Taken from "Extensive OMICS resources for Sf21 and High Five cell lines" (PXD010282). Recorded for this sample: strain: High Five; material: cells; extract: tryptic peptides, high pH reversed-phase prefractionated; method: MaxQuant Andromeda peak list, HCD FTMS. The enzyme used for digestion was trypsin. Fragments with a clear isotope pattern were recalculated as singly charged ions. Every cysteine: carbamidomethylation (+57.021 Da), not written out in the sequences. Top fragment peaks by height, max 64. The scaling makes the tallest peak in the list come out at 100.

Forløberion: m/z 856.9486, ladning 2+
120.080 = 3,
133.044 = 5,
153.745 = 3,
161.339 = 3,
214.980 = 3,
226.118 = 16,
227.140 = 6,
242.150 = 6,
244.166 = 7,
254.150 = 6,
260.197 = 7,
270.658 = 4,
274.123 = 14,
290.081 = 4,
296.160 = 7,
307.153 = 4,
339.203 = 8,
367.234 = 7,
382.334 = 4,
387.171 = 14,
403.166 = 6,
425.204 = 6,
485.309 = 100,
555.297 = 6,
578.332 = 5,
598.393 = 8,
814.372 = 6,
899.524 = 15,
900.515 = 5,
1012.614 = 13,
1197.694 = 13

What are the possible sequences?
#1 [Acetyl]-ALCEGQLDSVLPQLK	99%

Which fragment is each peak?
260.197,y2
485.309,y4
598.393,y5
899.524,y8
1012.614,y9
1197.694,y11
227.140,b2
387.171,b3
814.372,b7
226.118,internal PQ
242.150,internal QL
274.123,internal LC
290.081,internal CE
339.203,internal LPQ
403.166,internal LCE
133.044,immonium C(cam)

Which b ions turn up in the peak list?
b2, b3 and b7.

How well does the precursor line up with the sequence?
The theoretical value, m/z 856.9480, yields a relative error of +0.7 ppm.

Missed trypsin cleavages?
It has none.

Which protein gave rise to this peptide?
Zinc finger protein 37-like isoform X1 (LOC113508895, A0A7E5X561, Trichoplusia ni), residues 2 to 16.